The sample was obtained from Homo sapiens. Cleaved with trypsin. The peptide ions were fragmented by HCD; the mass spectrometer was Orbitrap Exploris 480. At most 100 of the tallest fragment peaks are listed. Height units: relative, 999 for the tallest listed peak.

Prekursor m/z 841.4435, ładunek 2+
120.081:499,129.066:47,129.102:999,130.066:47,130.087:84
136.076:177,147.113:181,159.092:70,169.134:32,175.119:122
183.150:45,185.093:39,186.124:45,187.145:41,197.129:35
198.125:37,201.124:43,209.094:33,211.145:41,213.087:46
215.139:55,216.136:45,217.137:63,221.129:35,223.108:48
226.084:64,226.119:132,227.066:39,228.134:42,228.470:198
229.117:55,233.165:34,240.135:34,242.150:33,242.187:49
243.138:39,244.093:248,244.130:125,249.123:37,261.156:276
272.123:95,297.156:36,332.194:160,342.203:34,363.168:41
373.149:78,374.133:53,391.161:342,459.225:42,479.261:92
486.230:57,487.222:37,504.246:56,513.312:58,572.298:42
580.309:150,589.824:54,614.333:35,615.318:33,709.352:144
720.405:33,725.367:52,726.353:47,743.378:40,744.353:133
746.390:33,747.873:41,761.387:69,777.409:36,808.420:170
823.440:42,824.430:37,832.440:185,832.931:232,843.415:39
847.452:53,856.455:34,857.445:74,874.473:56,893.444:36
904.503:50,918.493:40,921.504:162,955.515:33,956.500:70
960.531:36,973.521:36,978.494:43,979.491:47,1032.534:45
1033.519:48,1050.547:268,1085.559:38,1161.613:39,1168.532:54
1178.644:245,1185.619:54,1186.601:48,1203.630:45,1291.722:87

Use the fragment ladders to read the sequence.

Precursor record: m/z 841.4435 | charge 2+ | neutral mass 1680.872 Da.

Starting from water plus a proton (19.018), the y series reads from the C-terminus:
y1 147.113: +128.095 = K
y2 261.156: +114.043 = N
y3 332.194: +71.038 = A
y4 479.261: +147.067 = F
y5 580.309: +101.048 = T
y6 709.352: +129.043 = E
y7 808.420: +99.068 = V
y8 921.504: +113.084 = L/I
y9 1050.547: +129.043 = E
y10 1178.644: +128.097 = K
y11 1291.722: +113.078 = L/I
Spacing between the final y ion and MH+: 390.16 = a gap, left open

b series, N-terminal residue first, counted from a proton (1.007):
b2 244.093: +243.086 = tentatively D + Q, or E + N, or G + W, order unknown
b3 391.161: +147.068 = F
b4 504.246: +113.085 = L/I
b6 761.387: +257.141 = tentatively E + K, or R + T, order unknown
b7 874.473: +113.086 = L/I
b? 1203.630: +329.157 = a gap, left open

These steps get as far as (243.086 Da)FLKELVETFANK, leaving the gaps open. Leu and Ile weigh the same, so both are written L.

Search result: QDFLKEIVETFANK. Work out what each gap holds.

243.086: QD, 243.086 by calculation
The whole peptide comes to 1680.872 Da, against 1680.872 measured.

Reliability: 99%
Fragment assignments: {"120.081": "immonium F", "129.102": "y1-H2O+", "130.087": "y1-NH3+", "147.113": "y1+", "201.124": "int VE-CO", "221.129": "int TF-CO", "226.084": "b2-H2O+", "227.066": "b2-NH3+", "229.117": "int VE", "242.187": "int LK", "244.093": "b2+", "244.130": "y2-NH3+", "249.123": "int TF", "261.156": "y2+", "332.194": "y3+", "342.203": "int EIV", "363.168": "a3+", "373.149": "b3-H2O+", "374.133": "b3-NH3+", "391.161": "b3+", "479.261": "y4+", "486.230": "b4-H2O+", "487.222": "b4-NH3+", "504.246": "b4+", "580.309": "y5+", "589.824": "y10++", "614.333": "b5-H2O+", "615.318": "b5-NH3+", "709.352": "y6+", "743.378": "b6-H2O+", "744.353": "b6-NH3+", "761.387": "b6+", "777.409": "y13++", "808.420": "y7+", "832.440": "precursor-H2O++", "832.931": "precursor-NH3++", "856.455": "b7-H2O+", "857.445": "b7-NH3+", "874.473": "b7+", "921.504": "y8+", "1032.534": "y9-H2O+", "1033.519": "y9-NH3+", "1050.547": "y9+", "1085.559": "b9-NH3+", "1161.613": "y10-NH3+", "1178.644": "y10+", "1185.619": "b10-H2O+", "1186.601": "b10-NH3+", "1203.630": "b10+", "1291.722": "y11+"}